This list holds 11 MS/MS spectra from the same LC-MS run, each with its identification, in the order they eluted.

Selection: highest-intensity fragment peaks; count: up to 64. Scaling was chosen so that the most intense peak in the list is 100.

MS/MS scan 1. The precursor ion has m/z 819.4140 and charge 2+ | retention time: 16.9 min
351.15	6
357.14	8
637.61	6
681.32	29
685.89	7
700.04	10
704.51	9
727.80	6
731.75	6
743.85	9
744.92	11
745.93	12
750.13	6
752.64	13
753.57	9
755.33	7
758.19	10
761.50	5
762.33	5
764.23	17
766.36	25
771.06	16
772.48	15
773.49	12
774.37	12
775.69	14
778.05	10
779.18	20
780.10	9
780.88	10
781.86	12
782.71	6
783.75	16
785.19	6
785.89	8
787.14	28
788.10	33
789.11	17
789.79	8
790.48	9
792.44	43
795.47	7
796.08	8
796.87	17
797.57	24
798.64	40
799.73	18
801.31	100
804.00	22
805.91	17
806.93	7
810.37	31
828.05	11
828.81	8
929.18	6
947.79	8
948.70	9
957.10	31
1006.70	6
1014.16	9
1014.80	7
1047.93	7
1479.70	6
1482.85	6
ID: (tmt)-GGGGGGQGAEGPPGTPR
How sure: 90%
Lower-ranked matches: none in contention
Mods: a TMT 6/10/11-plex tag on the N-terminus
Explained intensity: 3%
Residues the ladder does not order: G1-E10, G11-R17
Identified fragments: 681.32 -> y7+

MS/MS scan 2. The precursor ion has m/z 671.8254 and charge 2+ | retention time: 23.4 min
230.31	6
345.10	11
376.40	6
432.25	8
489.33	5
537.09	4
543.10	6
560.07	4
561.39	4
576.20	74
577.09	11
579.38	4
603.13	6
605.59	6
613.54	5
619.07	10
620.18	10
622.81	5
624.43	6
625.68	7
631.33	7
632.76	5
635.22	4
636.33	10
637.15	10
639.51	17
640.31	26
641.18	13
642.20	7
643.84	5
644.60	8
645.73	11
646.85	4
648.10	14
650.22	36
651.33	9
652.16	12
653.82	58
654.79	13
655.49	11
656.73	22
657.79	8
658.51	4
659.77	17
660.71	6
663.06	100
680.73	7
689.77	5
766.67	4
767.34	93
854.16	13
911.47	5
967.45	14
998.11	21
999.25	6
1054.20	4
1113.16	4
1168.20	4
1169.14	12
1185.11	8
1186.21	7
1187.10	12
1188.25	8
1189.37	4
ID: (tmt)-DSGYDSLSNR
How sure: 99%
Lower-ranked matches: none in contention
Mods: a TMT 6/10/11-plex tag on the N-terminus
Explained intensity: 43%
Residues the ladder does not order: G3-Y4, S6-L7, N9-R10
Identified fragments: 576.20 -> y5+, 911.47 -> y8+, 998.11 -> y9+, 345.10 -> b1+, 432.25 -> b2+, 652.16 -> b4+, 767.34 -> b5+, 967.45 -> b7+, 1054.20 -> b8+, 854.16 -> b6+ or y7+, 663.06 -> prec-H2O++, 577.09 -> y5+ isotope, 999.25 -> y9+ isotope

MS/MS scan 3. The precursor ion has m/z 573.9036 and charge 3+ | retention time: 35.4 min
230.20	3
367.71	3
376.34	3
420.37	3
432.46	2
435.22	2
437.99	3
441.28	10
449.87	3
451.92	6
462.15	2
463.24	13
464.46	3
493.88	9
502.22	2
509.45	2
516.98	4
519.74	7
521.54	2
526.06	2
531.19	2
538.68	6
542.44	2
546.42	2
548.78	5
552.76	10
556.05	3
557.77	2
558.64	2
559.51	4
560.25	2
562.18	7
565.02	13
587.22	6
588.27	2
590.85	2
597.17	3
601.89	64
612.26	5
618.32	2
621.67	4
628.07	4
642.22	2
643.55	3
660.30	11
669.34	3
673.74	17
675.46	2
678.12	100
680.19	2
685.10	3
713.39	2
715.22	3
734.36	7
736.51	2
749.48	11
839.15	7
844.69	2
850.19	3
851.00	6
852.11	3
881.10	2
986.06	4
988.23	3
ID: (tmt)-GANDFM(ox)C(cam)DEMER
How sure: 90%
Lower-ranked matches: none in contention
Mods: a TMT 6/10/11-plex tag on the N-terminus, oxidation on M6 and carbamidomethylation on C7
Explained intensity: 10%
Residues the ladder does not order: G1-D4, C7-E9, M10-R12
Identified fragments: 435.22 -> y3+, 839.15 -> y6+, 493.88 -> y7++, 587.22 -> b4+, 734.36 -> b5+, 441.28 -> b6++, 588.27 -> b4+ isotope

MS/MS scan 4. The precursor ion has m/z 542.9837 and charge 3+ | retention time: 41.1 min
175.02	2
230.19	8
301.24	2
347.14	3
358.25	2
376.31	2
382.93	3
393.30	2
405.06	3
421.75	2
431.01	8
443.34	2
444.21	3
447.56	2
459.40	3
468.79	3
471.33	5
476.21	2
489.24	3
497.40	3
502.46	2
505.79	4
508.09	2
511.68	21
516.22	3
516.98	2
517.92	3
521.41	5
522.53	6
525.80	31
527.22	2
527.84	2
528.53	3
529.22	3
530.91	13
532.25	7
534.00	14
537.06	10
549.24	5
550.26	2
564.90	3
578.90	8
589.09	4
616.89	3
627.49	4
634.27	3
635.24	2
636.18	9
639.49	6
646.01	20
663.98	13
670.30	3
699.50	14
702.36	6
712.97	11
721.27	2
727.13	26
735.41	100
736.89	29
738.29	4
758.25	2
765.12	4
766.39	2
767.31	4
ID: (tmt)-AGIYSK(tmt)PGGYR
How sure: 99%
Lower-ranked matches: none in contention
Mods: a TMT 6/10/11-plex tag on the N-terminus and a TMT 6/10/11-plex tag on K6
Explained intensity: 17%
Residues the ladder does not order: P7-Y10
Identified fragments: 175.02 -> y1+, 549.24 -> y5+, 663.98 -> y10++, 301.24 -> b1+, 358.25 -> b2+, 471.33 -> b3+, 634.27 -> b4+, 721.27 -> b5+, 727.13 -> b10++, 530.91 -> b6-H2O++, 537.06 -> prec-H2O+++, 550.26 -> y5+ isotope

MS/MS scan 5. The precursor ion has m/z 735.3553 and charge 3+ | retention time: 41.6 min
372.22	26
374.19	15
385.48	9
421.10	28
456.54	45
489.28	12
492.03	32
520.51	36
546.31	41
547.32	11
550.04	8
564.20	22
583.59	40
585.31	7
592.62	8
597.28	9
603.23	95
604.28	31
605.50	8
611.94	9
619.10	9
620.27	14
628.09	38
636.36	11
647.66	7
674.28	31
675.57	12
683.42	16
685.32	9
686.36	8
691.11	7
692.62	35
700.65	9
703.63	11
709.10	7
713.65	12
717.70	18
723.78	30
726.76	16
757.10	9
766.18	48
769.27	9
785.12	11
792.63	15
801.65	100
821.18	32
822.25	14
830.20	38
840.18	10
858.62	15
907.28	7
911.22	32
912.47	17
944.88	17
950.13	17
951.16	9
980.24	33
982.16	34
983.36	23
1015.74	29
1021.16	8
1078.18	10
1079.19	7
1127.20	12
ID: (tmt)-AAPGAGDAAAGSGAEFAGGDGAAR
How sure: 99%
Lower-ranked matches: none in contention
Mods: a TMT 6/10/11-plex tag on the N-terminus
Explained intensity: 58%
Residues the ladder does not order: A1-A2, P3-A5, G6-D7, G11-S12, G21-A22
Identified fragments: 374.19 -> y4+, 489.28 -> y5+, 546.31 -> y6+, 603.23 -> y7+, 674.28 -> y8+, 821.18 -> y9+, 950.13 -> y10+, 1021.16 -> y11+, 1078.18 -> y12+, 611.94 -> y14++, 647.66 -> y15++, 372.22 -> b2+, 597.28 -> b5+, 769.27 -> b7+, 911.22 -> b9+, 628.09 -> b14++, 692.62 -> b15++, 766.18 -> b16++, 801.65 -> b17++, 830.20 -> b18++, 858.62 -> b19++, 980.24 -> b22++, 1015.74 -> b23++, 585.31 -> y7-H2O+, 709.10 -> y17-H2O++, 840.18 -> b8+ or y20++, 547.32 -> y6+ isotope, 604.28 -> y7+ isotope, 822.25 -> y9+ isotope, 951.16 -> y10+ isotope, 1079.19 -> y12+ isotope

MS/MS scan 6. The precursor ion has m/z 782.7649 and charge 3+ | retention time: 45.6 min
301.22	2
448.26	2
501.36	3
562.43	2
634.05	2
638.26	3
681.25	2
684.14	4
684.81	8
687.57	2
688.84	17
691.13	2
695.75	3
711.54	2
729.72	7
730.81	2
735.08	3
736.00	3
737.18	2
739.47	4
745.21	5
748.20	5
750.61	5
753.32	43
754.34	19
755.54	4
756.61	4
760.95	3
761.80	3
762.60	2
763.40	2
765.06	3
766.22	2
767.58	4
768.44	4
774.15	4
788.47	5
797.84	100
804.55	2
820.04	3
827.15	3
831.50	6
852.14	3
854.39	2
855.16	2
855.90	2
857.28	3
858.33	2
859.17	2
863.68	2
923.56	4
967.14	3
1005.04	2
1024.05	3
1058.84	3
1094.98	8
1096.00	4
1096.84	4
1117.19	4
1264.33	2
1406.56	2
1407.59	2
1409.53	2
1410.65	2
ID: (tmt)-ATVHDPETGK(tmt)LTTAQYR
How sure: 99%
Lower-ranked matches: none in contention
Mods: a TMT 6/10/11-plex tag on the N-terminus and a TMT 6/10/11-plex tag on K10
Explained intensity: 51%
Residues the ladder does not order: T2-V3, H4-D5, P6-K10, T12-Q15, Y16-R17
Identified fragments: 739.47 -> y6+, 797.84 -> y12++, 923.56 -> y14++, 301.22 -> b1+, 501.36 -> b3+, 753.32 -> b5+, 748.20 -> b10++, 804.55 -> b11++, 1005.04 -> b15++, 754.34 -> b5+ isotope

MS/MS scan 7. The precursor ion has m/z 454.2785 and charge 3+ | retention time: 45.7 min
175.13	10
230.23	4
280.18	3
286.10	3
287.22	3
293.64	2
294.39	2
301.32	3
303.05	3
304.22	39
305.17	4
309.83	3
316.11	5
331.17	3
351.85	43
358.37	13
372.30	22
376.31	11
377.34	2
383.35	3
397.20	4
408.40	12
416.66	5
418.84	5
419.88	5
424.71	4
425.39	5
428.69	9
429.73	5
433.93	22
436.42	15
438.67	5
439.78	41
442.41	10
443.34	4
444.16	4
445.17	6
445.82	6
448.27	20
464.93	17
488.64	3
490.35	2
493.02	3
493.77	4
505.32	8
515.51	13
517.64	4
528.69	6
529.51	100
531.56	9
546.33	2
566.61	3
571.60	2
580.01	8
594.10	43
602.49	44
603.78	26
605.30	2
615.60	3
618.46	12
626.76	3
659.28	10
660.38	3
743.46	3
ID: (tmt)-K(tmt)DILEER
How sure: 95%
Lower-ranked matches: none in contention
Mods: a TMT 6/10/11-plex tag on the N-terminus and a TMT 6/10/11-plex tag on K1
Explained intensity: 43%
Residues the ladder does not order: K1-D2
Identified fragments: 175.13 -> y1+, 304.22 -> y2+, 546.33 -> y4+, 659.28 -> y5+, 351.85 -> b2++, 408.40 -> b3++, 464.93 -> b4++, 529.51 -> b5++, 594.10 -> b6++, 448.27 -> prec-H2O+++, 660.38 -> y5+ isotope

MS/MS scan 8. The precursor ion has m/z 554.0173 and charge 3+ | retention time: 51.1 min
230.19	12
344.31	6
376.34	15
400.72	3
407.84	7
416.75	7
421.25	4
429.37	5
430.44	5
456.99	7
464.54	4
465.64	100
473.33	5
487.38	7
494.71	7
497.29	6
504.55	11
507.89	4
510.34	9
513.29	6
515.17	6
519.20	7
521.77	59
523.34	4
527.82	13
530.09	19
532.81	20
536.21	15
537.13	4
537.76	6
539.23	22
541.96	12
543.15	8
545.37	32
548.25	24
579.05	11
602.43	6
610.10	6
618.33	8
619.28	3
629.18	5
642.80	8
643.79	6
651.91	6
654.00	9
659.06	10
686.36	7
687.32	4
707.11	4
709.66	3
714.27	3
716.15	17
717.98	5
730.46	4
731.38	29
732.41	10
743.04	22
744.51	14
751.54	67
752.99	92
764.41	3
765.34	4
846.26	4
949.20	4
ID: (tmt)-NLK(tmt)DLNQK(tmt)
How sure: 99%
Lower-ranked matches: none in contention
Mods: a TMT 6/10/11-plex tag on the N-terminus, a TMT 6/10/11-plex tag on K3 and a TMT 6/10/11-plex tag on K8
Explained intensity: 36%
Residues the ladder does not order: K3-D4
Identified fragments: 376.34 -> y1+, 504.55 -> y2+, 618.33 -> y3+, 731.38 -> y4+, 602.43 -> y6++, 659.06 -> y7++, 344.31 -> b1+, 465.64 -> b4++, 521.77 -> b5++, 579.05 -> b6++, 487.38 -> y2-NH3+, 429.37 -> a2+, 548.25 -> prec-H2O+++, 619.28 -> y3+ isotope, 732.41 -> y4+ isotope

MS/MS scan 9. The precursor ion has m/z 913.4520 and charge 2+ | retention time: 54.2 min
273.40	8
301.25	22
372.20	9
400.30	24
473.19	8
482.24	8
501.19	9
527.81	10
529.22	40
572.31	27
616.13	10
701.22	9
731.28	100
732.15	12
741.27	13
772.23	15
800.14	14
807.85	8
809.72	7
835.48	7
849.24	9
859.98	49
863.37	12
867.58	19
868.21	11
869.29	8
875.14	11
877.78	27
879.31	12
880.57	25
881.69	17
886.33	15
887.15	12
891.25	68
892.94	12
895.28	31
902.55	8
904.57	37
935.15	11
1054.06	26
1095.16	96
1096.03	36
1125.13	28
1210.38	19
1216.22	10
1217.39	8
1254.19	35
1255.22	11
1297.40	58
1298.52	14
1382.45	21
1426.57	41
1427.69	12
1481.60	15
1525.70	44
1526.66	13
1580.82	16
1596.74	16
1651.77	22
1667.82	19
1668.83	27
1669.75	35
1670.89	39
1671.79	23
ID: (tmt)-AVESDC(cam)YAEQVVAR
How sure: 99%
Lower-ranked matches: none in contention
Mods: a TMT 6/10/11-plex tag on the N-terminus and carbamidomethylation on C6
Explained intensity: 57%
Residues the ladder does not order: none
Identified fragments: 572.31 -> y5+, 701.22 -> y6+, 772.23 -> y7+, 935.15 -> y8+, 1095.16 -> y9+, 1210.38 -> y10+, 1297.40 -> y11+, 1426.57 -> y12+, 1525.70 -> y13+, 301.25 -> b1+, 400.30 -> b2+, 529.22 -> b3+, 616.13 -> b4+, 731.28 -> b5+, 891.25 -> b6+, 1382.45 -> b10+, 1481.60 -> b11+, 1580.82 -> b12+, 1651.77 -> b13+, 372.20 -> a2+, 501.19 -> a3+, 863.37 -> a6+, 904.57 -> prec-H2O++, 732.15 -> b5+ isotope, 1096.03 -> y9+ isotope, 1298.52 -> y11+ isotope, 1427.69 -> y12+ isotope, 1526.66 -> y13+ isotope

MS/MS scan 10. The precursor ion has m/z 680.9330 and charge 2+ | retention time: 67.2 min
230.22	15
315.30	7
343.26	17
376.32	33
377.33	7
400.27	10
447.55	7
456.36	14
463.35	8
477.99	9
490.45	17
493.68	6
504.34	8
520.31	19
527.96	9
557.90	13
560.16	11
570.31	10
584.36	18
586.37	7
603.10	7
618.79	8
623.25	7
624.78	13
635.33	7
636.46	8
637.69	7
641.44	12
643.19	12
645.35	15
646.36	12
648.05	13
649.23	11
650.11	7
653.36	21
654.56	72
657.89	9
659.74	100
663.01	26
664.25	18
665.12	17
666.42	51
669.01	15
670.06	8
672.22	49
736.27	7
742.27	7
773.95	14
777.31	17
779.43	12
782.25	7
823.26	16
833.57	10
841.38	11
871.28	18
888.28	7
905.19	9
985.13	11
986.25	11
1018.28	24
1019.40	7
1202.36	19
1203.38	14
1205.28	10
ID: (tmt)-ILQTGVGSK(tmt)
How sure: 98%
Lower-ranked matches: none in contention
Mods: a TMT 6/10/11-plex tag on the N-terminus and a TMT 6/10/11-plex tag on K9
Explained intensity: 20%
Residues the ladder does not order: T4-V6
Identified fragments: 376.32 -> y1+, 463.35 -> y2+, 520.31 -> y3+, 777.31 -> y6+, 343.26 -> b1+, 456.36 -> b2+, 584.36 -> b3+, 841.38 -> b6+, 315.30 -> a1+, 672.22 -> prec-H2O++, 377.33 -> y1+ isotope

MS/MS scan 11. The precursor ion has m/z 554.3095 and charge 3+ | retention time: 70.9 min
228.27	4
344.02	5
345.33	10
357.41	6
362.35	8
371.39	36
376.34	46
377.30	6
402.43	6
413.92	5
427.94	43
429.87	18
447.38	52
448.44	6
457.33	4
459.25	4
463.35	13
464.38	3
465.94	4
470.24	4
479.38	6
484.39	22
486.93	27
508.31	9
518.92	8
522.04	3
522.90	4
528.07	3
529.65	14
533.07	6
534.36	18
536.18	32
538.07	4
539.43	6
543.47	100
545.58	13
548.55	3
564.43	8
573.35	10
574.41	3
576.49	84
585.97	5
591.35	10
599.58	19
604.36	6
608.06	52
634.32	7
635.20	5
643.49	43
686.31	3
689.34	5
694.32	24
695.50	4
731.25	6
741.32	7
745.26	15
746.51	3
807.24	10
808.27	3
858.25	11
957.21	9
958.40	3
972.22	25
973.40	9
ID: (tmt)-AAEDELNIEAK(tmt)
How sure: 99%
Lower-ranked matches: none in contention
Mods: a TMT 6/10/11-plex tag on the N-terminus and a TMT 6/10/11-plex tag on K11
Explained intensity: 56%
Residues the ladder does not order: A1-E5
Identified fragments: 376.34 -> y1+, 447.38 -> y2+, 576.49 -> y3+, 689.34 -> y4+, 345.33 -> y4++, 402.43 -> y5++, 745.26 -> b5+, 858.25 -> b6+, 429.87 -> b6++, 972.22 -> b7+, 486.93 -> b7++, 543.47 -> b8++, 608.06 -> b9++, 643.49 -> b10++, 534.36 -> b8-H2O++, 377.30 -> y1+ isotope, 448.44 -> y2+ isotope, 973.40 -> b7+ isotope

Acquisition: The sample was obtained from Homo sapiens. Experimental condition: run type: fraction series; material: hiPSC-derived pancreatic endocrine cells and adult pancreatic islets (mixed in TMT pool); extract: basic pH reversed-phase peptide fraction. Proteins were cut into peptides with trypsin. These are CID spectra acquired on Orbitrap Fusion. Fragment m/z values are accurate only to about 0.5.